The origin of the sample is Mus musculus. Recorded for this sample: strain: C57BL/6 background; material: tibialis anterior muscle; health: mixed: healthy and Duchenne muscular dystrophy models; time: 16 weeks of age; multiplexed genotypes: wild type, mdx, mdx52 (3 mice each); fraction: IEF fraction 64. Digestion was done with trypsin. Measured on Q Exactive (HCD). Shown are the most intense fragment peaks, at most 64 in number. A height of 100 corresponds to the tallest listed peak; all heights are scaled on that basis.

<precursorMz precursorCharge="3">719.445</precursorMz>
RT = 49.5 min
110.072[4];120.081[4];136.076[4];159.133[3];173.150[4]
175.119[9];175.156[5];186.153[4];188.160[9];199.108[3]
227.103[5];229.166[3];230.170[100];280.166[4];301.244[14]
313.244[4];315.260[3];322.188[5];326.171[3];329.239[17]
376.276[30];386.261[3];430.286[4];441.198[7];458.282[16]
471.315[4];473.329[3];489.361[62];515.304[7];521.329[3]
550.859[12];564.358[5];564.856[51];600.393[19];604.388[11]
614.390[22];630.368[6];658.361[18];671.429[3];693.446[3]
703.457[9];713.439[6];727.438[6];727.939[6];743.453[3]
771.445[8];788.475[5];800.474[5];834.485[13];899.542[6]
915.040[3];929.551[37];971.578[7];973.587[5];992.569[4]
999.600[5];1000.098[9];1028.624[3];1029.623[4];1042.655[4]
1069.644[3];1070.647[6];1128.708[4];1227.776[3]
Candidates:
#1 (+229.16)-VEGE(+14.02)IK(+229.16)VPEVDIK(+229.16) (90%)
PTMs: a TMT 6/10/11-plex tag on the N-terminus, methylation on E4, a TMT 6/10/11-plex tag on K6 and a TMT 6/10/11-plex tag on K13
Formula: C90[13C]12H173N18[15N]3O28
Theoretical neutral mass: 2155.3073 Da
Intensity explained: 73%
Source protein: AHNAK nucleoprotein (Ahnak, E9Q616)
Residues whose order the peaks leave open: P8-E9
Explained peaks:
110.072[4] = unknown;120.081[4] = unknown;136.076[4] = unknown;159.133[3] = unknown;173.150[4] = unknown
175.119[9] = unknown;175.156[5] = unknown;186.153[4] = unknown;188.160[9] = unknown;199.108[3] = int. PE-28
227.103[5] = int. PE;229.166[3] = unknown;230.170[100] = whole tag;280.166[4] = unknown;301.244[14] = a1
313.244[4] = unknown;315.260[3] = unknown;322.188[5] = unknown;326.171[3] = int. VPE;329.239[17] = b1
376.276[30] = y1;386.261[3] = unknown;430.286[4] = a2;441.198[7] = int. PEVD;458.282[16] = b2
471.315[4] = unknown;473.329[3] = unknown;489.361[62] = y2;515.304[7] = b3;521.329[3] = unknown
550.859[12] = unknown;564.358[5] = unknown;564.856[51] = b6^2;600.393[19] = unknown;604.388[11] = y3
614.390[22] = b7^2;630.368[6] = a4;658.361[18] = b4;671.429[3] = int. GE(+14.02)IK(+229.16);693.446[3] = y8^2
703.457[9] = y4;713.439[6] = precursor-18^3;727.438[6] = b9^2;727.939[6] = b9^2+i;743.453[3] = a5
771.445[8] = b5;788.475[5] = unknown;800.474[5] = unknown;834.485[13] = b11^2;899.542[6] = unknown
915.040[3] = unknown;929.551[37] = y6;971.578[7] = unknown;973.587[5] = unknown;992.569[4] = unknown
999.600[5] = unknown;1000.098[9] = unknown;1028.624[3] = y7;1029.623[4] = y7+i;1042.655[4] = unknown
1069.644[3] = unknown;1070.647[6] = unknown;1128.708[4] = b6;1227.776[3] = b7